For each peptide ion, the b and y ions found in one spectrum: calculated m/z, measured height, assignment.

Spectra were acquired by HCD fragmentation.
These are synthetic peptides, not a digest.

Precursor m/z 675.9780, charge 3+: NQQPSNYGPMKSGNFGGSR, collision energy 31
175.1190 : 0.031 (y1)
243.1088 : 0.400 (b2)
262.1510 : 0.004 (y2)
319.1725 : 0.015 (y3)
371.1674 : 0.198 (b3)
376.1939 : 0.054 (y4)
455.2305 : 0.029 (y9 2+)
520.7507 : 0.005 (y10 2+)
523.2623 : 0.033 (y5)
569.2771 : 0.057 (y11 2+)
597.7878 : 0.144 (y12 2+)
637.3052 : 0.018 (y6)
679.3195 : 0.081 (y13 2+)
694.3267 : 0.069 (y7)
736.3410 : 0.069 (y14 2+)
779.8570 : 0.102 (y15 2+)
781.3588 : 0.189 (y8)
828.3834 : 1.000 (y16 2+)
882.8915 : 0.007 (b17 2+)
892.4127 : 0.054 (y17 2+)
909.4537 : 0.041 (y9)
1040.4941 : 0.009 (y10)
1137.5470 : 0.069 (y11)
1194.5684 : 0.082 (y12)
1357.6317 : 0.014 (y13)
1471.6747 : 0.004 (y14)
1558.7067 : 0.005 (y15)

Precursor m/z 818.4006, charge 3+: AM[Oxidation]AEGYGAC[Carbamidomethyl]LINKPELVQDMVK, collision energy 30
147.1128 : 0.198 (y1)
219.0798 : 1.000 (b2)
246.1812 : 0.131 (y2)
290.1169 : 0.432 (b3)
377.2217 : 0.166 (y3)
419.1595 : 0.103 (b4)
476.1810 : 0.020 (b5)
492.2487 : 0.132 (y4)
529.7812 : 0.029 (y9 2+)
593.8287 : 0.039 (y10 2+)
620.3073 : 0.116 (y5)
639.2443 : 0.021 (b6)
650.8501 : 0.035 (y11 2+)
719.3756 : 0.068 (y6)
763.9342 : 0.017 (y13 2+)
832.4597 : 0.046 (y7)
843.9495 : 0.070 (y14 2+)
879.4681 : 0.044 (y15 2+)
907.9788 : 0.159 (y16 2+)
961.5023 : 0.025 (y8)
989.5104 : 0.054 (y17 2+)
1018.0212 : 0.157 (y18 2+)
1058.5551 : 0.422 (y9)
1082.5425 : 0.089 (y19 2+)
1186.6500 : 0.074 (y10)
1300.6930 : 0.116 (y11)
1413.7770 : 0.074 (y12)

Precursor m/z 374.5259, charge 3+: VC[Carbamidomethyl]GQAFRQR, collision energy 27
175.1190 : 0.043 (y1)
260.1064 : 0.021 (b2)
303.1775 : 0.009 (y2)
339.1957 : 0.017 (y5 2+)
403.2250 : 0.010 (y6 2+)
431.7357 : 0.454 (y7 2+)
459.2786 : 0.004 (y3)
511.7511 : 1.000 (y8 2+)
606.3470 : 0.005 (y4)
677.3842 : 0.008 (y5)

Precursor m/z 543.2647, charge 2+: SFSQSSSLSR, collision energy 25
175.1190 : 0.038 (y1)
235.1077 : 0.563 (b2)
262.1510 : 0.068 (y2)
322.1397 : 0.154 (b3)
375.2350 : 0.036 (y3)
382.6985 : 0.044 (y7 2+)
426.2145 : 0.193 (y8 2+)
450.1983 : 0.089 (b4)
462.2671 : 0.108 (y4)
499.7487 : 0.096 (y9 2+)
537.2303 : 0.043 (b5)
549.2991 : 0.274 (y5)
624.2624 : 0.006 (b6)
636.3311 : 1.000 (y6)
764.3897 : 0.299 (y7)
851.4218 : 0.922 (y8)

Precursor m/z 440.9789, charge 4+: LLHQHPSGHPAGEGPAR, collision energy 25
175.1190 : 0.059 (y1)
227.1754 : 0.074 (b2)
315.1795 : 0.062 (b5 2+)
336.5105 : 0.033 (b9 3+)
343.2088 : 0.033 (y3)
368.8614 : 0.058 (b10 3+)
377.6957 : 0.705 (y8 2+)
378.1880 : 0.657 (y12 3+)
392.5405 : 0.116 (b11 3+)
400.2303 : 0.108 (y4)
466.5605 : 0.039 (y14 3+)
504.2621 : 0.429 (b9 2+)
512.2468 : 1.000 (y15 3+)
518.2520 : 0.091 (y11 2+)
529.2729 : 0.058 (y5)
549.9415 : 0.333 (y16 3+)
566.7783 : 0.235 (y12 2+)
586.2944 : 0.436 (y6)
629.3518 : 0.160 (b5)
635.3078 : 0.086 (y13 2+)
657.3315 : 0.124 (y7)
699.3371 : 0.066 (y14 2+)
754.3842 : 0.102 (y8)

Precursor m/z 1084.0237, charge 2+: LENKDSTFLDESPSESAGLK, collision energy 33
147.1128 : 0.167 (y1)
260.1969 : 0.111 (y2)
317.2183 : 0.379 (y3)
357.1768 : 0.163 (b3)
388.2554 : 0.235 (y4)
475.2875 : 0.468 (y5)
485.2718 : 0.127 (b4)
582.2826 : 0.144 (b10 2+)
600.2988 : 0.472 (b5)
604.3301 : 0.111 (y6)
687.3308 : 0.170 (b6)
691.3621 : 0.075 (y7)
788.4149 : 1.000 (y8)
875.4469 : 0.620 (y9)
905.9389 : 0.190 (y17 2+)
935.4469 : 0.152 (b8)
962.9604 : 0.399 (y18 2+)
1004.4895 : 0.542 (y10)
1027.4817 : 0.082 (y19 2+)
1048.5310 : 0.140 (b9)
1119.5165 : 0.770 (y11)
1163.5579 : 0.154 (b10)
1232.6005 : 0.586 (y12)
1292.6005 : 0.081 (b11)
1379.6689 : 0.446 (y13)
1480.7166 : 0.159 (y14)
1567.7487 : 0.187 (y15)
1682.7755 : 0.162 (y16)

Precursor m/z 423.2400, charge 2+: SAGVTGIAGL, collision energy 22
132.1019 : 0.940 (y1)
159.0764 : 0.215 (b2)
189.1234 : 1.000 (y2)
216.0979 : 0.095 (b3)
260.1605 : 0.442 (y3)
315.1663 : 0.133 (b4)
373.2445 : 0.074 (y4)
416.2140 : 0.116 (b5)
430.2660 : 0.125 (y5)
473.2354 : 0.193 (b6)
531.3137 : 0.123 (y6)
586.3195 : 0.304 (b7)
657.3566 : 0.185 (b8)
687.4036 : 0.095 (y8)
714.3781 : 0.316 (b9)

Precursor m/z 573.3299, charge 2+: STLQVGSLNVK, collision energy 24
147.1128 : 0.125 (y1)
189.0870 : 0.119 (b2)
302.1711 : 0.083 (b3)
360.2242 : 0.061 (y3)
422.7480 : 0.094 (y8 2+)
430.2296 : 0.257 (b4)
473.3082 : 0.052 (y4)
479.2900 : 0.292 (y9 2+)
529.2980 : 0.242 (b5)
560.3402 : 0.085 (y5)
617.3617 : 1.000 (y6)
716.4301 : 0.794 (y7)
844.4887 : 0.497 (y8)
957.5728 : 0.222 (y9)

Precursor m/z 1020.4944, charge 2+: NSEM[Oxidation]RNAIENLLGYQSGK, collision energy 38
147.1128 : 0.336 (y1)
202.0822 : 0.113 (b2)
204.1343 : 0.593 (y2)
291.1663 : 1.000 (y3)
419.2249 : 0.208 (y4)
588.2591 : 0.205 (b10 2+)
639.3097 : 0.369 (y6)
644.8011 : 0.142 (b11 2+)
752.3937 : 0.155 (y7)
932.4254 : 0.110 (b8)
1061.4680 : 0.096 (b9)
1175.5110 : 0.123 (b10)

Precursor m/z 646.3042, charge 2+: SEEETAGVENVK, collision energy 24
147.1128 : 0.120 (y1)
217.0819 : 0.696 (b2)
246.1812 : 0.051 (y2)
346.1245 : 0.370 (b3)
360.2242 : 0.137 (y3)
409.2243 : 0.037 (y8 2+)
475.1671 : 0.221 (b4)
489.2667 : 0.359 (y4)
538.2669 : 0.138 (y10 2+)
576.2148 : 0.128 (b5)
588.3351 : 0.129 (y5)
602.7882 : 0.024 (y11 2+)
645.3566 : 1.000 (y6)
647.2519 : 0.132 (b6)
704.2733 : 0.041 (b7)
716.3937 : 0.614 (y7)
803.3417 : 0.077 (b8)
817.4414 : 0.680 (y8)
932.3843 : 0.019 (b9)
946.4840 : 0.385 (y9)
1075.5266 : 0.456 (y10)
1145.4957 : 0.031 (b11)

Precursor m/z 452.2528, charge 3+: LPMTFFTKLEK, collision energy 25
147.1128 : 0.064 (y1)
211.1441 : 0.222 (b2)
259.1708 : 0.003 (y4 2+)
276.1554 : 0.015 (y2)
309.6947 : 0.012 (y5 2+)
383.2289 : 0.011 (y6 2+)
389.2395 : 0.038 (y3)
443.2323 : 0.008 (b4)
456.7631 : 0.042 (y7 2+)
483.7595 : 0.006 (b8 2+)
507.2870 : 0.158 (y8 2+)
517.3344 : 0.025 (y4)
572.8072 : 0.317 (y9 2+)
590.3007 : 0.012 (b5)
604.8228 : 0.005 (b10 2+)
618.3821 : 0.064 (y5)
621.3336 : 1.000 (y10 2+)
737.3691 : 0.005 (b6)
765.4505 : 0.080 (y6)
912.5189 : 0.071 (y7)
966.5117 : 0.008 (b8)
1013.5666 : 0.145 (y8)
1144.6071 : 0.024 (y9)

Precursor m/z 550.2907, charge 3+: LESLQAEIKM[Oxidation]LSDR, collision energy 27
175.1190 : 0.019 (y1)
243.1339 : 0.215 (b2)
290.1459 : 0.002 (y2)
330.1660 : 0.029 (b3)
377.1779 : 0.011 (y3)
383.1998 : 0.016 (y6 2+)
439.7419 : 0.022 (y7 2+)
443.2500 : 0.003 (b4)
490.2620 : 0.014 (y4)
504.2632 : 0.011 (y8 2+)
539.7817 : 0.057 (y9 2+)
571.3086 : 0.004 (b5)
603.8110 : 0.087 (y10 2+)
637.2974 : 0.024 (y5)
642.3457 : 0.007 (b6)
660.3530 : 0.080 (y11 2+)
703.8690 : 1.000 (y12 2+)
765.3923 : 0.022 (y6)
768.3903 : 0.254 (y13 2+)
771.3883 : 0.003 (b7)
878.4764 : 0.014 (y7)
884.4724 : 0.001 (b8)
1007.5190 : 0.014 (y8)
1078.5562 : 0.015 (y9)

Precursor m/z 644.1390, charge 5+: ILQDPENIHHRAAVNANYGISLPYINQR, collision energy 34
175.1190 : 0.116 (y1)
227.1754 : 0.184 (b2)
303.1775 : 0.029 (y2)
347.1876 : 0.009 (y5 2+)
355.2340 : 0.036 (b3)
395.7140 : 0.478 (y6 2+)
417.2205 : 0.133 (y3)
452.2560 : 0.020 (y7 2+)
470.2609 : 0.045 (b4)
530.3045 : 0.275 (y4)
593.9798 : 0.014 (b16 3+)
631.9941 : 0.043 (b17 3+)
677.3547 : 0.028 (b11 2+)
686.3486 : 0.018 (b18 3+)
693.3679 : 0.293 (y5)
696.3563 : 0.014 (b6)
705.3557 : 0.013 (b19 3+)
712.8733 : 0.145 (b12 2+)
748.3918 : 0.030 (b13 2+)
790.4206 : 1.000 (y6)
797.9261 : 0.026 (b14 2+)
811.9179 : 0.020 (y14 2+)
854.9475 : 0.050 (b15 2+)
890.4661 : 0.071 (b16 2+)
903.5047 : 0.032 (y7)
923.4833 : 0.028 (b8)
947.4875 : 0.189 (b17 2+)
990.5367 : 0.048 (y8)
1029.0192 : 0.028 (b18 2+)
1057.5299 : 0.146 (b19 2+)

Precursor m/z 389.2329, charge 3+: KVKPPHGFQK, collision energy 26
147.1128 : 0.242 (y1)
228.1707 : 0.223 (b2)
240.1343 : 0.072 (y4 2+)
308.6637 : 0.048 (y5 2+)
344.2187 : 0.111 (b6 2+)
357.1901 : 0.055 (y6 2+)
405.7165 : 0.880 (y7 2+)
422.2398 : 0.051 (y3)
446.2636 : 0.171 (b8 2+)
469.7640 : 0.692 (y8 2+)
479.2613 : 0.393 (y4)
510.2929 : 0.166 (b9 2+)
519.2982 : 0.422 (y9 2+)
616.3202 : 0.199 (y5)
713.3729 : 0.184 (y6)
810.4257 : 1.000 (y7)